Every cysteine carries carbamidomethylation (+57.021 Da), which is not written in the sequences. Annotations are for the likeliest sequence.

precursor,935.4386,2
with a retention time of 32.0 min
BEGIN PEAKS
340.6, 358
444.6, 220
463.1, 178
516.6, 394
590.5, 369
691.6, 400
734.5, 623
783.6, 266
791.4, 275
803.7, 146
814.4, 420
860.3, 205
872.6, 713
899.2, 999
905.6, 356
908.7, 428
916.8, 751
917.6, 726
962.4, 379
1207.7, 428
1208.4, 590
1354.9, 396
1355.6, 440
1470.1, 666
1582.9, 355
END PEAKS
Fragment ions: 516.6 [y(5)+]; 803.7 [y(8)-H2O+]; 905.6 [b(8)+]; 908.7 [y(9)+]; 962.4 [b(9)+]; 1207.7 [b(12)+]; 1354.9 [b(13)+]; 1582.9 [b(15)+]
Top hit: (pyro)-QYSSGRQDGSGTFDLIGV, 90%
Modifications: cyclisation to pyroglutamate on the N-terminus
Elemental formula: C80H120N22O30
Monoisotopic mass: 1868.8541 Da
Precursor mass error: +4.6 ppm
Bond coverage: 5 of 17
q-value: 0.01
Protein: Secreted protein (SLIV_36430, A0ABN4ELR6)
Protein positions: 408-425
Taxon: Streptomyces lividans
Neutral mass: 1868.863 Da
Stretches of unproven order: Q1-D8, S10-T12, D14-L15, I16-V18

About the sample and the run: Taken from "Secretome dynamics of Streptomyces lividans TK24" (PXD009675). Origin (species): Streptomyces lividans TK24. Conditions of this sample: strain: TK24; material: culture supernatant (secretome); medium: minimal medium; time: late-log exponential phase; method: in-solution digestion. Enzyme used for proteolysis: trypsin. The fragmentation method was CID. MS2 resolution: low (0.5 m/z tolerance).